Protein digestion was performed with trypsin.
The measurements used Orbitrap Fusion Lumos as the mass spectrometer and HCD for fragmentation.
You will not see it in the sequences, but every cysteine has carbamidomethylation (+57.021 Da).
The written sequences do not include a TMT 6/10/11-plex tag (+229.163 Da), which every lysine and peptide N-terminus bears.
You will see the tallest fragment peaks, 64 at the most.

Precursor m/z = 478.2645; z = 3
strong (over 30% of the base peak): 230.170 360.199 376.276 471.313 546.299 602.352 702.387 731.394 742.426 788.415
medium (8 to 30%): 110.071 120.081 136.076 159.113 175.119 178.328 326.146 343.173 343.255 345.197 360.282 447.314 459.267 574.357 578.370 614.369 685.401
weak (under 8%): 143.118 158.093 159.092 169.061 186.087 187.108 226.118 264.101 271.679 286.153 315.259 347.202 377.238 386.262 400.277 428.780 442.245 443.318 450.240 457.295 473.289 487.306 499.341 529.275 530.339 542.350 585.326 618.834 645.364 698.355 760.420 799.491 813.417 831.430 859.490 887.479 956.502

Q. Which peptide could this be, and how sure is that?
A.
1) LQMEGVSVGQR [0.99]

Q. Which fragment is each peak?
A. 158.093 is y1-NH3 | 159.113 is internal VS-CO | 175.119 is y1 | 186.087 is internal GQ | 187.108 is internal VS | 230.170 is intact tag | 286.153 is y2-NH3 | 315.259 is a1 | 343.173 is y3-NH3 | 343.255 is b1 | 360.199 is y3 | 442.245 is y4-NH3 | 443.318 is a2 | 459.267 is y4 | 471.313 is b2 | 529.275 is y5-NH3 | 546.299 is y5 | 574.357 is a3 | 585.326 is b3-NH3 | 602.352 is b3 | 645.364 is y6 | 702.387 is y7 | 731.394 is b4 | 760.420 is a5 | 788.415 is b5 | 813.417 is y8-H2O | 831.430 is y8 | 859.490 is a6 | 887.479 is b6 | 956.502 is b7-H2O

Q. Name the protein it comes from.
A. Tetratricopeptide repeat protein 38 (TTC38, Q5R3I4), residues 302 to 312.

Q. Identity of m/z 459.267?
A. mz=459.267; ion=y4; description=the last 4 residues (VGQR), charge 1+

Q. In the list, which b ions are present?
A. b1, b2, b3, b4, b5 and b6.